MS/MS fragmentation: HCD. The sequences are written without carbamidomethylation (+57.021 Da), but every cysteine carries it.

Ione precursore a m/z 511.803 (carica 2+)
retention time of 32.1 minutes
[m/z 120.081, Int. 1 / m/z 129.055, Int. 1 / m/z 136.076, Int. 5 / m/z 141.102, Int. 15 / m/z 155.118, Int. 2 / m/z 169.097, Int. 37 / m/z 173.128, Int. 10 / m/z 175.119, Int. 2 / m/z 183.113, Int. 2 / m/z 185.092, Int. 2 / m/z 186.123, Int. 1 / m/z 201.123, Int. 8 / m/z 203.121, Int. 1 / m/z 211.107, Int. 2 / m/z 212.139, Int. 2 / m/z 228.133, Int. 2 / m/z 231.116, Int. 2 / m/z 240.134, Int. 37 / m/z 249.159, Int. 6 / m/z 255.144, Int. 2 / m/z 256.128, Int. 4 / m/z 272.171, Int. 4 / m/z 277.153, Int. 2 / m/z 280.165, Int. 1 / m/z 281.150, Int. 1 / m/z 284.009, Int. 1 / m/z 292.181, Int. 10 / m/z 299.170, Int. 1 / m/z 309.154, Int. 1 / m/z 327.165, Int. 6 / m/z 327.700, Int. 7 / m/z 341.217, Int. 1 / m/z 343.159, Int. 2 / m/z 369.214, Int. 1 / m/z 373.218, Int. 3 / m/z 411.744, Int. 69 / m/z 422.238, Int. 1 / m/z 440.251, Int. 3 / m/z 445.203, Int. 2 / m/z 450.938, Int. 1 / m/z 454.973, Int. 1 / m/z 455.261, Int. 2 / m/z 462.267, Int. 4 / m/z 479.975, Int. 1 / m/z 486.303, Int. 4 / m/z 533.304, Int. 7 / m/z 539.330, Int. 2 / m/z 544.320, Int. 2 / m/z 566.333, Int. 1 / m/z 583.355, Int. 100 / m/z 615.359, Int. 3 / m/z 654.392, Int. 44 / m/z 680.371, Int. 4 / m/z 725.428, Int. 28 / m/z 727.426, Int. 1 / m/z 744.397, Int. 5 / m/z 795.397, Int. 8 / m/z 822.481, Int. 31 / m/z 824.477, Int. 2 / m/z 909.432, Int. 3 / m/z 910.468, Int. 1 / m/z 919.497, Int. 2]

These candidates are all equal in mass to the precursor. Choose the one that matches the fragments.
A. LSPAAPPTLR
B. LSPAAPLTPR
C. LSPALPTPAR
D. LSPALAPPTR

B, i.e. LSPAAPLTPR.

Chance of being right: 99%
Peak labels:
m/z 141.102: int. PA-28
m/z 169.097: int. PA
m/z 173.128: a(2)
m/z 175.119: y(1)
m/z 183.113: b(2)-18
m/z 185.092: int. SP
m/z 201.123: b(2)
m/z 240.134: int. PAA
m/z 255.144: y(2)-17
m/z 256.128: int. SPA
m/z 272.171: y(2)
m/z 280.165: b(3)-18
m/z 292.181: y(5)^2+
m/z 327.165: int. SPAA
m/z 327.700: y(6)^2+
m/z 341.217: a(4)
m/z 369.214: b(4)
m/z 373.218: y(3)
m/z 411.744: y(8)^2+
m/z 422.238: b(5)-18
m/z 440.251: b(5)
m/z 455.261: y(9)^2+
m/z 486.303: y(4)
m/z 566.333: y(5)-17
m/z 583.355: y(5)
m/z 654.392: y(6)
m/z 725.428: y(7)
m/z 822.481: y(8)